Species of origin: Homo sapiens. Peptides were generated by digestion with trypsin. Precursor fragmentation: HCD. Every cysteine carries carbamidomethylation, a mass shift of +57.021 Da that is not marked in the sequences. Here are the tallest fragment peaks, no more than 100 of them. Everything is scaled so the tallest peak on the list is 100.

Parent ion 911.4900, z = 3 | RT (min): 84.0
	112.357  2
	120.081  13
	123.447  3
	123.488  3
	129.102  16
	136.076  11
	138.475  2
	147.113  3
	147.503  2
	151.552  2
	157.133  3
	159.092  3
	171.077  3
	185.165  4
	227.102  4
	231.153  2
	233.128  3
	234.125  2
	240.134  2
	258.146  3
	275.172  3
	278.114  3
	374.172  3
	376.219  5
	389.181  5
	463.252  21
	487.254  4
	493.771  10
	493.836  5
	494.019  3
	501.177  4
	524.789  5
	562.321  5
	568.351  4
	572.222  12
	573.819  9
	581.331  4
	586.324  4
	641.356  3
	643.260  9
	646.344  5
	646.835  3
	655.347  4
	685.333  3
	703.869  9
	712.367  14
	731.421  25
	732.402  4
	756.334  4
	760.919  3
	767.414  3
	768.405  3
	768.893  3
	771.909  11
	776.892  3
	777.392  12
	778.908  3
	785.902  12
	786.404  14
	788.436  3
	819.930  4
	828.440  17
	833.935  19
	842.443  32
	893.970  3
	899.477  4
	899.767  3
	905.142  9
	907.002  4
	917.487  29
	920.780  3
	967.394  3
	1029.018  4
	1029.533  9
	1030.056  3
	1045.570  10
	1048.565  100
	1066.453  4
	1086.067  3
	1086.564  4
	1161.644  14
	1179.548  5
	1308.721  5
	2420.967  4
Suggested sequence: LANRLYGEKTYNFLPEFLVSTQK at M+1
Reliability: 0.90
PTMs: none
Formula: C127H195N31O36
Monoisotopic mass: 2730.4381 Da
Protein match: Leukocyte elastase inhibitor (SERPINB1, P30740)
Species: Homo sapiens
Observed mass: 2731.448 Da (M+1 peak)
Fragment ions:
120.081	Imm-F
129.102	y1-H2O
136.076	Imm-Y
147.113	y1
157.133	a2
227.102	internal PE
258.146	y2-NH3
275.172	y2
278.114	internal YN
374.172	internal PEF
376.219	y3
463.252	y4
487.254	internal FLPE
524.789	y9^2+
562.321	y5
568.351	b5
573.819	b10^2+
581.331	y10^2+
586.324	internal PEFLV
646.344	b11-H2O^2+
646.835	b11-NH3^2+
655.347	b11^2+
703.869	b12-NH3^2+
712.367	b12^2+
731.421	b6
776.892	b13-H2O^2+
777.392	b13-NH3^2+
785.902	b13^2+
786.404	b13^2+ M+1
788.436	b7
833.935	b14-NH3^2+
842.443	b14^2+
899.477	b8-H2O
905.142	precursor-H2O^3+
917.487	b8
1029.018	b17^2+
1045.570	b9
1048.565	y9
1161.644	y10
1308.721	y11